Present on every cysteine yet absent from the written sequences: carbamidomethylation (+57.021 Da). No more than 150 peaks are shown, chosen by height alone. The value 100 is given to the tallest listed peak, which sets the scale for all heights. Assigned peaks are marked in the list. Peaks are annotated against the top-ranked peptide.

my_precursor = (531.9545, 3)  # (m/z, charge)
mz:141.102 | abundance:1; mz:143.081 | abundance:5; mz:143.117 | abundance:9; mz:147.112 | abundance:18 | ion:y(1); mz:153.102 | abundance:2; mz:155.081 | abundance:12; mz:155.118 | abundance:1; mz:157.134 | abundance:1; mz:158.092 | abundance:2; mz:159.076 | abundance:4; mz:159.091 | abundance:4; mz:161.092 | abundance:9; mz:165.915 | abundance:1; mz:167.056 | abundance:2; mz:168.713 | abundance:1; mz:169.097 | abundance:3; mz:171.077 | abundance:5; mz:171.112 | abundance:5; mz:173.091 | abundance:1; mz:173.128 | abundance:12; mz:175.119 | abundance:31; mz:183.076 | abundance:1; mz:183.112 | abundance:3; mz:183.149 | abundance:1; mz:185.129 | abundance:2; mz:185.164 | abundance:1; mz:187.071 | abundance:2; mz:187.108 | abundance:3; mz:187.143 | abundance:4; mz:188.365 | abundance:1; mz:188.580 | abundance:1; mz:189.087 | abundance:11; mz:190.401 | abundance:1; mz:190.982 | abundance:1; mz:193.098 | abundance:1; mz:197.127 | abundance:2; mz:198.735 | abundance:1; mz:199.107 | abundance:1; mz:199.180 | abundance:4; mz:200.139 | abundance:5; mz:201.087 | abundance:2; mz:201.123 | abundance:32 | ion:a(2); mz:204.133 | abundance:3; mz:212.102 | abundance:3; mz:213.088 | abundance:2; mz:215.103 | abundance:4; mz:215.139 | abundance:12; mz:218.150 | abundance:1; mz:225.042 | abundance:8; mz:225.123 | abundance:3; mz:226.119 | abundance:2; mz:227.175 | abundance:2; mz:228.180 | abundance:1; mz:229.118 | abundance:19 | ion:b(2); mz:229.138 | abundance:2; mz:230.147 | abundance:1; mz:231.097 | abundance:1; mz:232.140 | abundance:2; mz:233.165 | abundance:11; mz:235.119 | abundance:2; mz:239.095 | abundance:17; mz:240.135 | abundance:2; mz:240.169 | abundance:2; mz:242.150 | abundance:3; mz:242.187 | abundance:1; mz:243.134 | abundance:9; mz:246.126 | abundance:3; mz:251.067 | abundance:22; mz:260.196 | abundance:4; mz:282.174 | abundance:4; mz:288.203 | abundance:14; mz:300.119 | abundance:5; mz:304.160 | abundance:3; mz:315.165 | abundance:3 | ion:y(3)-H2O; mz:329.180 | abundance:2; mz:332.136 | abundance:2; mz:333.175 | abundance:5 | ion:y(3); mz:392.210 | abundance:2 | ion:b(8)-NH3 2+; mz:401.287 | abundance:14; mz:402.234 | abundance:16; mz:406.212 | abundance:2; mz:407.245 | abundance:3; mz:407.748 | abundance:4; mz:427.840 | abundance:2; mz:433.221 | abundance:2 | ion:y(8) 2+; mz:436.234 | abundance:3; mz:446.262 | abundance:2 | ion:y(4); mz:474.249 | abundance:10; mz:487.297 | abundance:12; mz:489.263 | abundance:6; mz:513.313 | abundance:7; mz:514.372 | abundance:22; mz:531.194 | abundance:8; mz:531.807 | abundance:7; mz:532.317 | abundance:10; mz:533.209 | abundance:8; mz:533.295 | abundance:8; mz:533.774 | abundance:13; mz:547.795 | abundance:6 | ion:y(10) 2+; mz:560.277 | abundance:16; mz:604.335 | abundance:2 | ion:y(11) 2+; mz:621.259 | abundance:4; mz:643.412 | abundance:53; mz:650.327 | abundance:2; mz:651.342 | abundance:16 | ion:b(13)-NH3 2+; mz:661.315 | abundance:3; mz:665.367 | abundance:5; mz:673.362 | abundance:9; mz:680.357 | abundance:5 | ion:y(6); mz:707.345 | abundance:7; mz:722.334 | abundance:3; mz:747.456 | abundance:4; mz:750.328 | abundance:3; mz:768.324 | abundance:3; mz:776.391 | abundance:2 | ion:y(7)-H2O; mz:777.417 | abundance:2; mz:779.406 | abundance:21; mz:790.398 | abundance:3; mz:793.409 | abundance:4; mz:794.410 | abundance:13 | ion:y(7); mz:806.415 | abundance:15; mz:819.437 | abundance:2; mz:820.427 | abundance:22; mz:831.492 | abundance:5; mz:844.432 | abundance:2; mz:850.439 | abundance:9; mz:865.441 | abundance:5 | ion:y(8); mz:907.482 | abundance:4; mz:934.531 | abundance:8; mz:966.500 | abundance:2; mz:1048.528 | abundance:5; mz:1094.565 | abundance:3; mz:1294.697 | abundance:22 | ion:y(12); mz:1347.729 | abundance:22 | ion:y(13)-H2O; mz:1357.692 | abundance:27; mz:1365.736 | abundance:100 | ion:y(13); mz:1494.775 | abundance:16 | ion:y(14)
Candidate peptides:
#1 VEASISK(me)ANSFLGEK, 0.85
Chemical formula: C70H116N18O24 | Mass error: +0.4 ppm | Bond coverage: 11 of 14 | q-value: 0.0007 | Protein's organism: Homo sapiens | Measured neutral mass: 1592.842 Da | Residues the ladder does not order: S6-K7, S10-F11, G13-E14

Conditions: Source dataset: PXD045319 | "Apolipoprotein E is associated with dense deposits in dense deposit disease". The origin of the sample is Homo sapiens. Proteins were cut into peptides with trypsin.